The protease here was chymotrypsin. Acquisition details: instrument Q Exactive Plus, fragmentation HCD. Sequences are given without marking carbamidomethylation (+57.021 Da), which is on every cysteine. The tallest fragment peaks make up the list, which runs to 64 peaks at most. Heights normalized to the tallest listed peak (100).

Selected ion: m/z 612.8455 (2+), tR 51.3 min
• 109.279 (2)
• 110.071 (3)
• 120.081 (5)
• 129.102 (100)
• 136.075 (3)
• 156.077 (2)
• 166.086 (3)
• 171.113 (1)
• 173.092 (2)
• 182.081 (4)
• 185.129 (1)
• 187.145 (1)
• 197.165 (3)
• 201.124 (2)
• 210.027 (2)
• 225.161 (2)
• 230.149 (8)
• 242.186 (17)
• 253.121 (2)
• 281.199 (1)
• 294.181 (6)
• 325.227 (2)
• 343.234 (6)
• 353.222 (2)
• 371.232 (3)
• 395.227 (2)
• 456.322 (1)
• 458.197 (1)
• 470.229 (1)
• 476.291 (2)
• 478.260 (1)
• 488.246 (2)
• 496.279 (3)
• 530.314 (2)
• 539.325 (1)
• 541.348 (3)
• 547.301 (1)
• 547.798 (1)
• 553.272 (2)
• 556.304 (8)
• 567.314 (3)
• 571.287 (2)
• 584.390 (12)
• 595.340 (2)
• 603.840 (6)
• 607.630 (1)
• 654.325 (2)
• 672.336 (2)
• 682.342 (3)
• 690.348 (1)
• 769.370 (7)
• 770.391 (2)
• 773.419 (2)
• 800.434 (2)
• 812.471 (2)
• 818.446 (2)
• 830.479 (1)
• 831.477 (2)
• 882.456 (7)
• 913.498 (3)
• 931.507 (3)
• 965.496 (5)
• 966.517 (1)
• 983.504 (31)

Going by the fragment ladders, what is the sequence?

The neutral mass calculated from the precursor m/z 612.8455 and charge 2+ is 1223.676 Da.

y ladder, starting at 19.018 for water plus a proton, read from the C-terminus:
y1 166.086: +147.068 = F
y2 294.181: +128.095 = K
y3 395.227: +101.046 = T
y4 496.279: +101.052 = T
y5 567.314: +71.035 = A
y6 682.342: +115.028 = D
y7 769.370: +87.028 = S
y8 882.456: +113.086 = L/I
y9 983.504: +101.048 = T
What is left from the last y ion to MH+: 241.18 = perhaps K + L/I (order unknown)

b ladder from the N-terminus, baseline proton = 1.007:
b2 242.186: +241.179 = perhaps K + L/I (order unknown)
b3 343.234: +101.048 = T
b4 456.322: +113.088 = L/I
b? 931.507: +475.185 = a stretch that the mass alone does not identify
Gap between the last b ion and the whole peptide (MH+, less water): 275.17 = perhaps F + K (order unknown)

The steps fix <241.179>TLSDATTKF, where a mass stands for residues that they leave open. I and L are not distinguished.

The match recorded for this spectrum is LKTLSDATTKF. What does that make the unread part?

LK accounts for the 241.179 gap (calc. 241.179).
Whole peptide: calculated 1223.676 Da, measured 1223.676.

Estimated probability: 99%
Annotation: {"y9": 983.50, "b2": 242.19, "y10(2+)": 556.30, "internal KT": 230.15, "y7": 769.37, "y8": 882.46, "y2": 294.18, "b3": 343.23, "precursor-H2O(2+)": 603.84, "y9-H2O": 965.50, "imm F": 120.08, "y1": 166.09, "y5": 567.31, "y4": 496.28, "y6": 682.34, "b9": 931.51, "b9-H2O": 913.50, "y3": 395.23, "b2-NH3": 225.16, "internal AT": 173.09, "internal LS": 201.12, "b10(2+)": 530.31, "b3-H2O": 325.23, "y10-NH3(2+)": 547.80, "y4-H2O": 478.26, "y10-H2O(2+)": 547.30, "b4": 456.32}